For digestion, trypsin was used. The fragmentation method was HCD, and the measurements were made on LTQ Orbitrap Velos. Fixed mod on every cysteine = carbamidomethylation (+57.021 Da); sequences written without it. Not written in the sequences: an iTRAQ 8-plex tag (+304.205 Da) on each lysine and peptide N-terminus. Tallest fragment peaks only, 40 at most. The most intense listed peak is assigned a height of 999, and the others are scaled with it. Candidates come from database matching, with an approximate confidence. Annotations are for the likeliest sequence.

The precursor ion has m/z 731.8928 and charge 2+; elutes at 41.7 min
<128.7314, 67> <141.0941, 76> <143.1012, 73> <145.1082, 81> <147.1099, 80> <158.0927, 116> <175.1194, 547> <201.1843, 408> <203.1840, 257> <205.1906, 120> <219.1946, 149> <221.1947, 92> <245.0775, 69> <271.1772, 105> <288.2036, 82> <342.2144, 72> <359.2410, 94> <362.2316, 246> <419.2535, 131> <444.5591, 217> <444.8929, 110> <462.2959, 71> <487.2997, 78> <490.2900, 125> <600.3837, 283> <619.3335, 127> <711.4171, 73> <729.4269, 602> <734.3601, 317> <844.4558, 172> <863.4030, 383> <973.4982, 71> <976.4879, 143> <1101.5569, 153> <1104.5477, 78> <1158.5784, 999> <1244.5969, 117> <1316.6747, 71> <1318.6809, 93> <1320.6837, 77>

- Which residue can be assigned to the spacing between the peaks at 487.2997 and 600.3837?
  The peaks are 113.0840 apart, matching leucine or isoleucine (L/I) with residue mass 113.0841.

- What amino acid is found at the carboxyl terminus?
  Arginine (R)

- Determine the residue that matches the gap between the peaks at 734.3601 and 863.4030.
  Gap: 129.0429 | Match: glutamate (E) | Residue mass: 129.0426

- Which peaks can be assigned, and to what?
  175.1194 y1 +R
288.2036 y2 +L
359.2410 y3 +A
487.2997 y4 +Q
600.3837 y5 +L
729.4269 y6 +E
844.4558 y7 +D
973.4982 y8 +E
1101.5569 y10 +GA
362.2316 b1 +G
419.2535 b2 +G
490.2900 b3 +A
619.3335 b4 +E
734.3601 b5 +D
863.4030 b6 +E
976.4879 b7 +L
1104.5477 b8 +Q
158.0927 y1-NH3
271.1772 y2-NH3
342.2144 y3-NH3
711.4171 y6-H2O
462.2959 a3
245.0775 int ED

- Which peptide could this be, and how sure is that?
  GGAEDELQALR
P(correct): 99%
Competing matches: none in contention

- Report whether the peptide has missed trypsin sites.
  Count: 0.

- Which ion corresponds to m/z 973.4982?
  m/z 973.4982 is assigned as y8, that is, the last 8 residues (EDELQALR), charge 1+.

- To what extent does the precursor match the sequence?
  The error is -1.4 ppm relative to the theoretical m/z of 731.8938.